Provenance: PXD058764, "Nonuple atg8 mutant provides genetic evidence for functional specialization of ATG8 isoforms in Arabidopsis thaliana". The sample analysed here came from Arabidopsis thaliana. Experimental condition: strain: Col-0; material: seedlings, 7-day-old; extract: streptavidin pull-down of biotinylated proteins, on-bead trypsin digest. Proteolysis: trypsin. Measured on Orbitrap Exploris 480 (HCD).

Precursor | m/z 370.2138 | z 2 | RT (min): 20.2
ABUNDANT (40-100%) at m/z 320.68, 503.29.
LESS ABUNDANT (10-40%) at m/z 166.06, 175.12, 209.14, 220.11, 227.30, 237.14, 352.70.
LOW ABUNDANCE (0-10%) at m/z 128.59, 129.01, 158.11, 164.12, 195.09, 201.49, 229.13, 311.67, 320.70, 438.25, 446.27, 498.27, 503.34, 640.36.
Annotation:
175.12 → y1
195.09 → int HG
209.14 → a2
229.13 → y2-NH3
237.14 → b2
311.67 → y6-H2O²⁺
320.68 → y6²⁺
446.27 → y4
503.29 → y5
640.36 → y6
Plausible peptides: {"VHGSLAR": "98%"}
PTMs: none | Precursor error: -0.8 ppm | Share of listed intensity explained: 68% | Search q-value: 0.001 | Taxon: Arabidopsis thaliana | Neutral mass: 738.413 Da